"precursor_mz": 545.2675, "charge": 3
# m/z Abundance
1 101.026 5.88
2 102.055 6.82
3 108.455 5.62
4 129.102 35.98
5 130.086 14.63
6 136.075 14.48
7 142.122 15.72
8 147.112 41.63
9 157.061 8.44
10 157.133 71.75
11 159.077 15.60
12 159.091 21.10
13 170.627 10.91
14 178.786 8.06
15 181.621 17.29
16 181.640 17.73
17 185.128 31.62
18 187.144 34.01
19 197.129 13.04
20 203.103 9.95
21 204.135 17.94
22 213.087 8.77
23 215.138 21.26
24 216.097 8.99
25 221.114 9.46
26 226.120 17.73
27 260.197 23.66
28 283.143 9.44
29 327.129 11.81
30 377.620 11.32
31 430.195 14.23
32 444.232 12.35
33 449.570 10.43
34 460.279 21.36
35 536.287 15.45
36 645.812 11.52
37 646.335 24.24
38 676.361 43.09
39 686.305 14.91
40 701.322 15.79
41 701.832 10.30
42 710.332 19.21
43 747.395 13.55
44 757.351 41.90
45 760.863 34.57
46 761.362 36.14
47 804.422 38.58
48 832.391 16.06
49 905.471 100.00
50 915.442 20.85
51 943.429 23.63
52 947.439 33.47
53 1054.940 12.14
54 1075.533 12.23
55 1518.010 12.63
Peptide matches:
#1 LTETNKDADADAEIK: very high
Modifications: none
Elemental formula: C67H112N18O29
Precursor mass error: -2.2 ppm
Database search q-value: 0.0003
Protein match: (thale cress) hypothetical protein (At3g24570, A0A7G2ERS1)
Protein's organism: Arabidopsis thaliana
Observed mass: 1632.781 Da
Residues the ladder does not order: T4-N5, A10-D11, A12-E13
Fragment ions: 102.055 -> immonium E | 129.102 -> y1-H2O | 130.086 -> y1-NH3 | 147.112 -> y1 | 187.144 -> a2 | 197.129 -> b2-H2O | 215.138 -> b2 | 260.197 -> y2 | 430.195 -> internal-KDAD | 460.279 -> y4 | 645.812 -> y12++ | 646.335 -> y6 | 701.322 -> y13-H2O++ | 701.832 -> y13-NH3++ | 710.332 -> y13++ | 760.863 -> y14++ | 761.362 -> y7 | 832.391 -> y8 | 947.439 -> y9 | 1075.533 -> y10

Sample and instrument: Species sampled: Arabidopsis thaliana. Conditions of this sample: genotype: DCS2 overexpression (YFP tag); treatment: immunoprecipitation bait DCS2 (YFP tag). The proteins had been digested by trypsin. Acquired on Orbitrap Fusion with HCD.